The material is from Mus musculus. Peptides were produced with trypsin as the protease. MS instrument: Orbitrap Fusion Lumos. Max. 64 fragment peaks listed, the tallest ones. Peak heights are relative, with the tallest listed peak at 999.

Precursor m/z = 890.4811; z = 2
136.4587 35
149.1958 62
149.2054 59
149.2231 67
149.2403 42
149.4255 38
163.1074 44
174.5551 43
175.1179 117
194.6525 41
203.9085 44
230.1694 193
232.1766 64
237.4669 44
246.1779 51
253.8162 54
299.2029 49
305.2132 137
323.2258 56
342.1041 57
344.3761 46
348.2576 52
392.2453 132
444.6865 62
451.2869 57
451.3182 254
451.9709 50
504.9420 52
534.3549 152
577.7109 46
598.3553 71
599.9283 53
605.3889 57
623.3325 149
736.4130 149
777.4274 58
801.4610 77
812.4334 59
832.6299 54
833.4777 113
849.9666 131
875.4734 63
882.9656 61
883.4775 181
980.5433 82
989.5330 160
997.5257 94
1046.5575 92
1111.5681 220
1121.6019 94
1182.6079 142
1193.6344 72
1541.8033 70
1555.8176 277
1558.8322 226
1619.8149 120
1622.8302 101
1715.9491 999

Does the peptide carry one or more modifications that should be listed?
Yes, the peptide is modified: a TMTpro tag on the N-terminus, oxidation on M10 and a TMTpro tag on K11.

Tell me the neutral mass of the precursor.
1778.948 Da, found by subtracting 1.00728 from the m/z and multiplying the difference by 2.

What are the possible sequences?
(+304.21)-SSGSLFNNAM(+15.99)K(+304.21)
How sure: 0.99

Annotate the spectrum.
tag ion 305.21 | b1 392.25 | a2 451.29 | y1 451.32 | y2-CH4SO 534.35 | y2 598.36 | y3-CH4SO 605.39 | b4 623.33 | b5 736.41 | y5-CH4SO 833.48 | b6 883.48 | y6-CH4SO 980.54 | b7 997.53 | b8 1111.57 | b9 1182.61

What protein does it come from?
Murinoglobulin-1 (Mug1, P28665), residues 1084 to 1094; the same sequence is also encoded elsewhere (other genes: 1).

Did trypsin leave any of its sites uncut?
No, none.